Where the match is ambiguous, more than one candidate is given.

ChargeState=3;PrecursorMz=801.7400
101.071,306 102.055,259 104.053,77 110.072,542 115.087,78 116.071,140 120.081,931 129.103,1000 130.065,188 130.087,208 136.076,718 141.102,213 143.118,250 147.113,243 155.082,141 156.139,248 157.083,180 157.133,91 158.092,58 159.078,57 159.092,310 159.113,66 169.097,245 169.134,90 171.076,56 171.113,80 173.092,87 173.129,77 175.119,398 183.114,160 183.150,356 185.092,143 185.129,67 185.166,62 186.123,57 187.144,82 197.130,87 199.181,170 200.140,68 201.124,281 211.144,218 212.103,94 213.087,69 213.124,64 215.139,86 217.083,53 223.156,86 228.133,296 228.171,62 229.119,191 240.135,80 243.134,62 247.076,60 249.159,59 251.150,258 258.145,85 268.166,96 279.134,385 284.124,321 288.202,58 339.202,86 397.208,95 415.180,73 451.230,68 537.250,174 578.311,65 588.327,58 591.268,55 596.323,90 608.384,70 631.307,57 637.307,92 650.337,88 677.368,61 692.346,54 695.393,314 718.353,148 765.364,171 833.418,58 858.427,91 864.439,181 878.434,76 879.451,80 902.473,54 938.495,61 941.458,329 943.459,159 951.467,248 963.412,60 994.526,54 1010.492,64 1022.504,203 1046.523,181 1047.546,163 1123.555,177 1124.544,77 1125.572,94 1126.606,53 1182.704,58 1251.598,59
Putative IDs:
1. HLMTLVMDPLQTASVQWFER via the M+1 peak (90%)
Modified residues: none
Calculated monoisotopic mass: 2401.1923 Da
Intensity explained: 34%
Backbone bonds with an ion: 12 of 19
Order not shown by the fragments: H1-L2, M3-L5, M7-D8, P9-Q11, F18-E19
Peaks accounted for: Q immonium = 101.071, E immonium = 102.055, M immonium = 104.053, H immonium = 110.072, F immonium = 120.081, y1-NH3 = 158.092, W immonium = 159.092, y1 = 175.119, a2 = 223.156, internal ASV-H2O = 240.135, b2 = 251.150, internal ASV = 258.145, internal PLQ = 339.202, y3 = 451.230, b5-H2O = 578.311, b5 = 596.323, y4 = 637.307, b6 = 695.393, y5 = 765.364, y6 = 864.439, b8 = 941.458, y7 = 951.467, y8 = 1022.504, y9 = 1123.555

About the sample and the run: The sample under study is from Homo sapiens. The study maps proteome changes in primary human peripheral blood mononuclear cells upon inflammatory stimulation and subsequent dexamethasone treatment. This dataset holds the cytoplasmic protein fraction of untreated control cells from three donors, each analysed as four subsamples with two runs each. Recorded for this sample: material: peripheral blood mononuclear cells; treatment: untreated control; extract: cytoplasmic proteins; method: LC-MS/MS, Q Exactive. Proteins were digested with trypsin. The experiment used HCD for fragmentation.